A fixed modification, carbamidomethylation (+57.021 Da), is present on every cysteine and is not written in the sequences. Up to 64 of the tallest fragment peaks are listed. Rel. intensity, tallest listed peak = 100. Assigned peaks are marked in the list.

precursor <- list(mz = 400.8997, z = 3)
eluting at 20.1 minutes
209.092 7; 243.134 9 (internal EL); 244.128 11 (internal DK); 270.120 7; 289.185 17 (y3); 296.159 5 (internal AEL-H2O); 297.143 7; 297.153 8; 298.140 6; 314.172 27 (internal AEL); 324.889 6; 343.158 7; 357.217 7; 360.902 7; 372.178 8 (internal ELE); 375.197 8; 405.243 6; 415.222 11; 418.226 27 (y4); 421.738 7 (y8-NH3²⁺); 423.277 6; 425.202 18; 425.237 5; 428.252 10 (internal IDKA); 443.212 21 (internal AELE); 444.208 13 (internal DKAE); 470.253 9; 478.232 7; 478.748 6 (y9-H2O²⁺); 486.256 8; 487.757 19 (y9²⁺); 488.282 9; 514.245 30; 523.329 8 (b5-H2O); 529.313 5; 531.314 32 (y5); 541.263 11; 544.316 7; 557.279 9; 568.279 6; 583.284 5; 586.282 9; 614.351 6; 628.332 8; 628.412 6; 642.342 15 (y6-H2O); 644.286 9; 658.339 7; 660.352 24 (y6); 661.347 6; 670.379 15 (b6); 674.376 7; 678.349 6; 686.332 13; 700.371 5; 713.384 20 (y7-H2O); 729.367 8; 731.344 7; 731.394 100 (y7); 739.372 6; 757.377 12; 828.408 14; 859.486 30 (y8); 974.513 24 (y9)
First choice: IIDKAELEAAK
Certainty: 0.99
Bonds covered: 7 of 10; Source protein: ABC transporter ATP-binding protein (CCNA_03681, A0A0H3CDR3); Residues: 231-241; Organism: Caulobacter vibrioides; Measured neutral mass: 1199.677 Da

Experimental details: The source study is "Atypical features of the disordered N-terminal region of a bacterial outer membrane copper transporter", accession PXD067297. Origin (species): Caulobacter vibrioides NA1000. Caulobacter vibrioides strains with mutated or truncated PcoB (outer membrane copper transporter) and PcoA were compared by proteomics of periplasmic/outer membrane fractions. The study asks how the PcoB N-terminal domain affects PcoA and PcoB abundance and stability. Conditions of this sample: strain: NA1000; medium: PYE. Cleavage enzyme: trypsin. Measurements were performed with timsTOF Pro as the instrument.